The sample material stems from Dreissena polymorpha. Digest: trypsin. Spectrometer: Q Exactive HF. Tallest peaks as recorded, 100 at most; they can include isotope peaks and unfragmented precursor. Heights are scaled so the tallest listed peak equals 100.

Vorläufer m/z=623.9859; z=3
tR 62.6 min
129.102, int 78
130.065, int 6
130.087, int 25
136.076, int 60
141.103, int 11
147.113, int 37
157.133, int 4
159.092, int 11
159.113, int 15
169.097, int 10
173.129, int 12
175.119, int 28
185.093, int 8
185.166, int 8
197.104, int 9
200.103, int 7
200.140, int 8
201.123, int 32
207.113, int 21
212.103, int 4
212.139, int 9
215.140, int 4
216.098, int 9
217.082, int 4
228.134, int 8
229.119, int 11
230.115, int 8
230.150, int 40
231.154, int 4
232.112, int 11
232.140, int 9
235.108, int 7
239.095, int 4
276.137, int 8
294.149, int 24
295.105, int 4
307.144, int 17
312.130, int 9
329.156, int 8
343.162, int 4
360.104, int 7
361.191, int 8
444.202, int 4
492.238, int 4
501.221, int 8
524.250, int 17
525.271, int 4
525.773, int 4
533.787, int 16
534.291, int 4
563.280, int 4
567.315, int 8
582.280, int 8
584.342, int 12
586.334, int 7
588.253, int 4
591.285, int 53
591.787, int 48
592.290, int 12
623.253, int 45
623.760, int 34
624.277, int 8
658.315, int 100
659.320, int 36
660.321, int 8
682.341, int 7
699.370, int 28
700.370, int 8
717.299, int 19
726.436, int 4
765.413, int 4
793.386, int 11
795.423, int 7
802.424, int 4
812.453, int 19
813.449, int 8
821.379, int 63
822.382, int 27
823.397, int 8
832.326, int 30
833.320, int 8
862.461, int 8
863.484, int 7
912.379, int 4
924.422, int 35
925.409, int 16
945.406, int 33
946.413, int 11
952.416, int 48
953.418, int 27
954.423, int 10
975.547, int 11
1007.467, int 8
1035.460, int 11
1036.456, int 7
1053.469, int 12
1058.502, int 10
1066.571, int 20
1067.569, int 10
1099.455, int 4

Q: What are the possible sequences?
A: DLKLDNILLDSEGHC(+57.02)K
P(correct): 99%
Could also be: none found

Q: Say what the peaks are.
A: 147.113 = y1, 307.144 = y2, 444.202 = y3, 501.221 = y4, 717.299 = y6, 832.326 = y7, 945.406 = y8, 1058.502 = y9, 229.119 = b2, 699.370 = b6, 812.453 = b7, 129.102 = y1-H2O, 130.087 = y1-NH3, 567.315 = b5-H2O, 682.341 = b6-NH3, 795.423 = b7-NH3, 201.123 = a2, 343.162 = internal LDN, 700.370 = b6 M+1, 946.413 = y8 M+1

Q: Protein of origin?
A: Protein kinase C (DPMN_093757, A0A9D4L651), residues 510 to 525.